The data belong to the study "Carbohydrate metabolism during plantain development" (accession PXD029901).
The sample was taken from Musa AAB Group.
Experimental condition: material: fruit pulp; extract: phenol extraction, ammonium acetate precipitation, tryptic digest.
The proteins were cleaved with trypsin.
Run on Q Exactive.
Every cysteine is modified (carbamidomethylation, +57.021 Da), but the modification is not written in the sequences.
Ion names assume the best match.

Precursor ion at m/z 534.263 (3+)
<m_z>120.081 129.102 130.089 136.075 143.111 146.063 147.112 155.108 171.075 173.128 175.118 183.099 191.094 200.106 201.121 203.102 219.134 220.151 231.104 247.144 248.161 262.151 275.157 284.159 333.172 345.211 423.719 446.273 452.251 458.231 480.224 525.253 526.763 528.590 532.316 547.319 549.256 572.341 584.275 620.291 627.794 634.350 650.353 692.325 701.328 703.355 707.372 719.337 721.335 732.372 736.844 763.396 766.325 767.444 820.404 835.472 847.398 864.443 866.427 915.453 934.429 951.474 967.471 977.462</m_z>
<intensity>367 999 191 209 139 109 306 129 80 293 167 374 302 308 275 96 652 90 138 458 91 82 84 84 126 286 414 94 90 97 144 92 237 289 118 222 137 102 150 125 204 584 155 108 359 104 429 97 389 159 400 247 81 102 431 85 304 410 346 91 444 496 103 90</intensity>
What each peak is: [(120.081, "Imm-F"), (129.102, "y1-H2O"), (147.112, "y1"), (248.161, "y2"), (452.251, "y4"), (526.763, "y10 2+"), (528.590, "prec-NH3 3+"), (584.275, "y11 2+"), (627.794, "y12 2+"), (650.353, "y6"), (692.325, "y13-H2O 2+"), (701.328, "y13 2+"), (707.372, "y7"), (719.337, "b14-NH3 2+"), (736.844, "y14 2+"), (766.325, "b7"), (835.472, "y8")]
Assignment: KAFSN[+0.9840]GCKGPTFGTK (high)
Modified residues: deamidation on N5
Elemental formula: C70H109N19O22S
Calculated mass: 1599.7715 Da
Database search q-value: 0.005